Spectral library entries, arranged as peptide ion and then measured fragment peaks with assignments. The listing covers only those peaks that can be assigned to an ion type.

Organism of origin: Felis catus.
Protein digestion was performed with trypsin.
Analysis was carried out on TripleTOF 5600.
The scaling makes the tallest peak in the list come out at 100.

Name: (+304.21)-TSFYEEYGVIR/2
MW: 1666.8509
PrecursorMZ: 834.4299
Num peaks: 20
136.0764 7 Y immonium
175.1181 11 y1
271.1744 3 y2-NH3
288.2029 2 y2
305.2132 3 cleaved tag
406.2534 5 b1
475.2865 2 b2-H2O
493.2865 2 b2
590.3405 2 y5-NH3
607.3629 5 y5
640.3571 3 b3
736.4025 4 y6
932.4778 3 b5
1028.5137 4 y8
1061.5063 3 b6
1175.5802 2 y9
1262.6077 12 y10
1263.5867 2 b8-H2O
1281.5999 2 b8
1667.8591 100 parent
Match confidence: very strong